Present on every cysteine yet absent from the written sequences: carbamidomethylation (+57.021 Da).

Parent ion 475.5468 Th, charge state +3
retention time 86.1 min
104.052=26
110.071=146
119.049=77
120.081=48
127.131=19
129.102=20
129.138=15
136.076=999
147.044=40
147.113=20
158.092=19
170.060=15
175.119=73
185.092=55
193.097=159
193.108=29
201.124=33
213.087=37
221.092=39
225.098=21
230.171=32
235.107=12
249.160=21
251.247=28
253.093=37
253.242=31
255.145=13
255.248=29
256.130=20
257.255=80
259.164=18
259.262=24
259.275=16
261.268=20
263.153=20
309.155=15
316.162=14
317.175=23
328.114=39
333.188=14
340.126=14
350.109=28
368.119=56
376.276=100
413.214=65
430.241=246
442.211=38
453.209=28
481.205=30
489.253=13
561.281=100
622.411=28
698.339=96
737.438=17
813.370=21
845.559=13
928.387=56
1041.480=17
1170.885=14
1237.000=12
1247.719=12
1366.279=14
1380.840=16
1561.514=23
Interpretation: YGYLDDHMPGTR - near certain, 99%
Elemental formula: C62H89N17O20S; Monoisotopic mass: 1423.6190 Da; Precursor error: -0.3 ppm; Matched intensity: 65%; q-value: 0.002; Precursor neutral mass: 1423.619 Da
Identified fragments:
imm M 104.052
imm H 110.071
imm Y 136.076
y1-NH3 158.092
y1 175.119
a2 193.097
b2 221.092
DH-CO internal 225.098
DH internal 253.093
PGT internal 256.130
y3-NH3 316.162
y3 333.188
DDH internal 368.119
y4-NH3 413.214
y4 430.241
LDDH internal 481.205
y5 561.281
y6 698.339
y7 813.370
y8 928.387
y9 1041.480

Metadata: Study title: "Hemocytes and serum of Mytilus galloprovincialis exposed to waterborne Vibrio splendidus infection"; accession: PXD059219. The sample was prepared from Mytilus galloprovincialis. Experimental condition: run type: fraction series; material: hemocytes; tmt mix: 5 control and 5 Vibrio splendidus infected pools; fraction: high pH fraction 1. Peptides were generated by digestion with trypsin. The instrument used was LTQ Orbitrap Elite.